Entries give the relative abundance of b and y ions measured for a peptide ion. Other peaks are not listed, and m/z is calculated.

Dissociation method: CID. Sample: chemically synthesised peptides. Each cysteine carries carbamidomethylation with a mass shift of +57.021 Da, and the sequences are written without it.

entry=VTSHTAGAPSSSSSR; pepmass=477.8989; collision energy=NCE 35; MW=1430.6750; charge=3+
262.151; 1 <y2>
288.155; 3 <b3>
327.664; 1 <b7 2+>
349.183; 23 <y3>
354.170; 100 <y7 2+>
363.182; 15 <b8 2+>
389.688; 3 <y8 2+>
411.709; 8 <b9 2+>
418.199; 1 <y9 2+>
425.214; 3 <b4>
436.215; 20 <y4>
453.717; 7 <y10 2+>
455.225; 19 <b10 2+>
498.741; 8 <b11 2+>
504.241; 1 <y11 2+>
523.247; 11 <y5>
526.262; 3 <b5>
542.257; 5 <b12 2+>
572.771; 3 <y12 2+>
585.773; 1 <b13 2+>
597.299; 7 <b6>
610.279; 8 <y6>
616.287; 12 <y13 2+>
629.289; 3 <b14 2+>
654.321; 3 <b7>
666.811; 4 <y14 2+>
707.332; 16 <y7>
725.358; 49 <b8>

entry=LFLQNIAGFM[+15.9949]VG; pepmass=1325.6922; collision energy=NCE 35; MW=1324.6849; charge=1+
469.212; 2 <y4>
502.302; 2 <b4>
526.233; 1 <y5>
597.270; 10 <y6>
616.345; 7 <b5>
710.354; 6 <y7>
729.429; 17 <b6>
800.466; 14 <b7>
824.397; 10 <y8>
857.488; 8 <b8>
952.456; 7 <y9>
1004.556; 52 <b9>
1065.540; 10 <y10>
1151.592; 43 <b10>
1250.660; 100 <b11>

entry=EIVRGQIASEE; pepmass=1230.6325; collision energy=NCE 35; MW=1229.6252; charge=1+
498.303; 11 <b4>
555.325; 2 <b5>
683.383; 4 <b6>
796.468; 5 <b7>
867.505; 8 <b8>
889.437; 7 <y8>
954.537; 9 <b9>
988.506; 6 <y9>
1083.579; 90 <b10>
1101.590; 100 <y10>

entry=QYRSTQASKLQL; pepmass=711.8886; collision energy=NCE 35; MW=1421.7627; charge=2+
260.160; 6 <y2>
292.129; 1 <b2>
373.245; 10 <y3>
488.277; 1 <y9 2+>
501.340; 9 <y4>
525.770; 11 <b9 2+>
566.328; 3 <y10 2+>
582.312; 71 <b10 2+>
588.372; 20 <y5>
636.310; 13 <b5>
646.341; 100 <b11 2+>
647.859; 20 <y11 2+>
659.409; 13 <y6>
764.369; 27 <b6>
835.406; 49 <b7>
922.438; 41 <b8>
1050.533; 67 <b9>
1163.617; 59 <b10>
1294.711; 4 <y11>

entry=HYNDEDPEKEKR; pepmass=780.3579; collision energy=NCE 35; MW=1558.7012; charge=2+
301.130; 50 <b2>
303.214; 29 <y2>
387.638; 5 <b6 2+>
415.172; 16 <b3>
530.199; 64 <b4>
560.352; 54 <y4>
630.297; 5 <y10 2+>
659.242; 9 <b5>
689.394; 4 <y5>
711.828; 62 <y11 2+>
774.269; 70 <b6>
786.447; 100 <y6>
901.474; 25 <y7>
1000.364; 21 <b8>
1030.516; 42 <y8>
1128.459; 8 <b9>
1145.543; 21 <y9>
1257.502; 17 <b10>
1259.586; 80 <y10>
1385.597; 21 <b11>
1422.650; 12 <y11>

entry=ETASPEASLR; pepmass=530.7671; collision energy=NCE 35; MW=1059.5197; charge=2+
175.119; 6 <y1>
231.098; 2 <b2>
288.203; 6 <y2>
302.135; 2 <b3>
336.687; 37 <y6 2+>
375.235; 14 <y3>
380.203; 10 <y7 2+>
389.167; 8 <b4>
415.722; 2 <y8 2+>
446.272; 11 <y4>
466.246; 2 <y9 2+>
486.219; 3 <b5>
575.315; 3 <y5>
615.262; 1 <b6>
672.367; 100 <y6>
686.299; 1 <b7>
759.400; 9 <y7>
830.437; 8 <y8>
886.415; 3 <b9>

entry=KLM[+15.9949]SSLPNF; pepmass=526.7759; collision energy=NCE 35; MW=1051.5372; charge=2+
166.086; 4 <y1>
280.129; 3 <y2>
377.182; 87 <y3>
387.215; 1 <b7 2+>
389.222; 7 <b3>
444.236; 7 <b8 2+>
476.254; 2 <b4>
490.266; 6 <y4>
563.286; 6 <b5>
664.330; 6 <y6>
676.370; 100 <b6>
773.423; 4 <b7>
887.466; 15 <b8>

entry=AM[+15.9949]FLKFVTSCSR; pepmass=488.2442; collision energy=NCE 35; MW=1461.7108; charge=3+
175.119; 2 <y1>
211.594; 1 <y3 2+>
219.080; 7 <b2>
255.110; 2 <y4 2+>
262.151; 4 <y2>
305.634; 9 <y5 2+>
355.169; 2 <y6 2+>
366.148; 4 <b3>
377.701; 4 <b6 2+>
422.182; 12 <y3>
427.236; 16 <b7 2+>
428.703; 4 <y7 2+>
477.760; 11 <b8 2+>
479.232; 37 <b4>
492.750; 3 <y8 2+>
509.214; 21 <y4>
521.276; 2 <b9 2+>
549.292; 11 <y9 2+>
601.291; 2 <b10 2+>
607.327; 3 <b5>
610.261; 47 <y5>
622.826; 100 <y10 2+>
644.807; 1 <b11 2+>
696.344; 3 <y11 2+>
709.330; 2 <y6>
754.396; 10 <b6>
853.464; 7 <b7>
856.398; 1 <y7>
954.512; 1 <b8>

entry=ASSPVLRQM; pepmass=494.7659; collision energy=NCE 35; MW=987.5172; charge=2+
150.058; 5 <y1>
278.117; 8 <y2>
323.689; 3 <y5 2+>
356.211; 3 <b7 2+>
372.215; 89 <y6 2+>
415.731; 100 <y7 2+>
420.240; 27 <b8 2+>
434.218; 22 <y3>
442.230; 5 <b5>
459.247; 8 <y8 2+>
547.302; 24 <y4>
555.314; 5 <b6>
646.370; 5 <y5>
711.415; 14 <b7>
743.423; 46 <y6>
830.455; 14 <y7>
839.473; 8 <b8>

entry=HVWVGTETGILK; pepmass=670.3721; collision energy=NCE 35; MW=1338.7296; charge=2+
237.135; 32 <b2>
260.197; 2 <y2>
405.201; 12 <b7 2+>
423.214; 11 <b3>
430.302; 2 <y4>
522.282; 14 <b4>
531.350; 7 <y5>
579.304; 3 <b5>
597.319; 1 <b11 2+>
660.393; 1 <y6>
761.440; 4 <y7>
809.394; 4 <b7>
818.462; 32 <y8>
917.530; 26 <y9>
967.463; 3 <b9>
1080.547; 5 <b10>
1103.609; 100 <y10>
1193.631; 4 <b11>
1202.678; 8 <y11>

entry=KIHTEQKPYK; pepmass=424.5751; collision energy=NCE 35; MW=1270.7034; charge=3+
147.113; 7 <y1>
240.650; 1 <b4 2+>
268.166; 3 <y4 2+>
305.171; 6 <b5 2+>
310.176; 3 <y2>
332.195; 18 <y5 2+>
369.201; 3 <b6 2+>
379.245; 10 <b3>
396.716; 6 <y6 2+>
407.229; 100 <y3>
433.248; 3 <b7 2+>
447.240; 6 <y7 2+>
480.293; 7 <b4>
515.769; 31 <y8 2+>
535.324; 1 <y4>
563.306; 19 <b9 2+>
572.311; 21 <y9 2+>
609.336; 7 <b5>
663.382; 4 <y5>
737.394; 1 <b6>

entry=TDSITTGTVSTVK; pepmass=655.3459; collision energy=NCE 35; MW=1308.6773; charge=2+
217.082; 6 <b2>
246.181; 2 <y2>
304.114; 7 <b3>
347.229; 10 <y3>
417.198; 9 <b4>
434.261; 21 <y4>
447.251; 1 <y9 2+>
503.793; 1 <y10 2+>
518.246; 9 <b5>
533.329; 8 <y5>
547.309; 7 <y11 2+>
619.293; 10 <b6>
634.377; 10 <y6>
676.315; 2 <b7>
691.398; 46 <y7>
777.362; 3 <b8>
792.446; 44 <y8>
876.431; 8 <b9>
893.494; 100 <y9>
963.463; 7 <b10>
1006.578; 9 <y10>
1064.511; 1 <b11>
1093.610; 20 <y11>
1163.579; 3 <b12>